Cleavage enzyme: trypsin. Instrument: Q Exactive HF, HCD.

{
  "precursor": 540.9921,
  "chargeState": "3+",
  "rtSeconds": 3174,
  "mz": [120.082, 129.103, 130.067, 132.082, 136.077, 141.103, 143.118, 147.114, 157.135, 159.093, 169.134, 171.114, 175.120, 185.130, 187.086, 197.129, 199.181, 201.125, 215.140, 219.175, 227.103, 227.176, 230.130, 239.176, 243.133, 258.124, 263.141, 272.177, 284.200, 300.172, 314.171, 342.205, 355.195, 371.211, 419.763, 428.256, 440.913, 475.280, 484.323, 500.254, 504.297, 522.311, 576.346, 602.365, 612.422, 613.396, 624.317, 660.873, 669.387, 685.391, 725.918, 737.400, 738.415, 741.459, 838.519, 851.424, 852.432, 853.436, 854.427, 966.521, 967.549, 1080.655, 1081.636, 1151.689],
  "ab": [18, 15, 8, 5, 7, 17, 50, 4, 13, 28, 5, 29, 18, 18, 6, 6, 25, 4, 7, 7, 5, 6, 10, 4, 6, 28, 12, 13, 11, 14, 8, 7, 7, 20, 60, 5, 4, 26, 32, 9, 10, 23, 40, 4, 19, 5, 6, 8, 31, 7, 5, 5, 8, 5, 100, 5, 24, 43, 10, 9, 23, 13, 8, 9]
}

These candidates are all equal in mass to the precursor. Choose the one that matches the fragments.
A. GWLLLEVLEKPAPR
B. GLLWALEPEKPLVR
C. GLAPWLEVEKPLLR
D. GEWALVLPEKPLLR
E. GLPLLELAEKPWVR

B, sequence GLLWALEPEKPLVR. The b and y ions that match come to 4 for A, 14 for B, 3 for C, 1 for D and 3 for E.

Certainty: 99%
Peak assignments:
| m/z | ion |
|---|---|
| 143.118 | a(2) |
| 157.135 | internal AL-CO |
| 159.093 | imm(W) |
| 171.114 | b(2) |
| 175.120 | y(1) |
| 185.130 | internal AL |
| 199.181 | internal LL-CO |
| 215.140 | internal LE-CO |
| 227.103 | internal EP |
| 227.176 | internal LL |
| 230.130 | internal WA-CO |
| 243.133 | internal LE |
| 258.124 | internal WA |
| 272.177 | internal LW-CO |
| 284.200 | b(3) |
| 300.172 | internal LW |
| 314.171 | internal ALE |
| 371.211 | internal LWA |
| 419.763 | y(7)²⁺ |
| 475.280 | y(8)-H2O²⁺ |
| 484.323 | y(4) |
| 500.254 | internal WALE |
| 576.346 | y(10)²⁺ |
| 612.422 | y(5) |
| 660.873 | y(11)-NH3²⁺ |
| 669.387 | y(11)²⁺ |
| 725.918 | y(12)²⁺ |
| 741.459 | y(6) |
| 838.519 | y(7) |
| 967.549 | y(8) |
| 1080.655 | y(9) |
| 1151.689 | y(10) |